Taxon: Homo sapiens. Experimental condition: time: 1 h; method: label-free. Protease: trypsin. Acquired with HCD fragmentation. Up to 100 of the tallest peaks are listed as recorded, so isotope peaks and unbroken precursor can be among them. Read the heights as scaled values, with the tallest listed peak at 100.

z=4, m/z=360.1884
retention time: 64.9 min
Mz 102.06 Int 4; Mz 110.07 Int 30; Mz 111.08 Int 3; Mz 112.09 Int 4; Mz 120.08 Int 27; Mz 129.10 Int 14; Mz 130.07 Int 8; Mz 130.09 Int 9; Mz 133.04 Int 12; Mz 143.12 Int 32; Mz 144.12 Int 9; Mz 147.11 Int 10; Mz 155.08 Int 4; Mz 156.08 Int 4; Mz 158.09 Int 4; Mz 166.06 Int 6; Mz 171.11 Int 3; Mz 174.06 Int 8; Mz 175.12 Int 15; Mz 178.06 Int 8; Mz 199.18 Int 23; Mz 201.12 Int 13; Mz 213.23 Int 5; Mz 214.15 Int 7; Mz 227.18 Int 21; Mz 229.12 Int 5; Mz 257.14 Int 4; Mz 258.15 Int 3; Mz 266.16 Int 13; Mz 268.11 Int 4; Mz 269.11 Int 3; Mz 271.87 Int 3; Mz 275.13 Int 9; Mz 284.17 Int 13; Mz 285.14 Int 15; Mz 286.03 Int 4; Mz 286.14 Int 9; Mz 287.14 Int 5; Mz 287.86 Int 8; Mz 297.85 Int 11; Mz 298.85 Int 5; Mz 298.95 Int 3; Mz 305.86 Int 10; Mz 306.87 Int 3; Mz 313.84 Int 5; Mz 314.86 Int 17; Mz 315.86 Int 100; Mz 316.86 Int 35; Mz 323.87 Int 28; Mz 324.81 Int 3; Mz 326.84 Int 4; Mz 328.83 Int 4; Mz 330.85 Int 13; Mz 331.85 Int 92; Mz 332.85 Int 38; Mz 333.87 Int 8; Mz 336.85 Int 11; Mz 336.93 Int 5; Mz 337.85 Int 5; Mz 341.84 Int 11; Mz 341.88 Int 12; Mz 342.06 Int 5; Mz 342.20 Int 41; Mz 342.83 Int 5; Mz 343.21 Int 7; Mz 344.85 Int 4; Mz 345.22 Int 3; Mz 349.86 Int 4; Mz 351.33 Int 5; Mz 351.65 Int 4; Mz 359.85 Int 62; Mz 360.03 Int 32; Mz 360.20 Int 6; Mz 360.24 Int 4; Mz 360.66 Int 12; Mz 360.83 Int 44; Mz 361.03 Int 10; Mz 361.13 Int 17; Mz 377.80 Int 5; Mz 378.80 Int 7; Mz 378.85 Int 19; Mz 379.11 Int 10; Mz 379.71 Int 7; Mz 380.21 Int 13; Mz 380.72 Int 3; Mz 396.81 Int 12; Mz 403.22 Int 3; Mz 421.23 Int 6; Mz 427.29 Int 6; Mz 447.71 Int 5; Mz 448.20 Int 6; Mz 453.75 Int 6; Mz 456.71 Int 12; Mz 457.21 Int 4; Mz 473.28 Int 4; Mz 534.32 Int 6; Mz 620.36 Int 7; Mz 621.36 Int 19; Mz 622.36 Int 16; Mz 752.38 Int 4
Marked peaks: 147.11 = y1, 284.17 = y2, 421.23 = y3, 534.32 = y4, 752.38 = y5, 456.71 = y6++, 227.18 = b2, 342.20 = b3, 129.10 = y1-H2O, 130.09 = y1-NH3, 266.16 = y2-H2O, 403.22 = y3-H2O, 448.20 = y6-NH3++, 199.18 = a2, 110.07 = immonium H, 133.04 = immonium C(cam), 111.08 = immonium H M+1, 343.21 = b3 M+1, 457.21 = y6++ M+1
Assignment: LLDIAC[+57.0215]W[+31.9898]IHHK
Chance of being right: 90%
PTMs: carbamidomethylation on C6 and dioxidation on W7; Formula: C65H100N18O17S; Monoisotopic mass: 1436.7235 Da; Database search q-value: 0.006; Source protein: Cathepsin D (CTSD, P07339); Organism: Homo sapiens; Order not shown by the fragments: I4-A5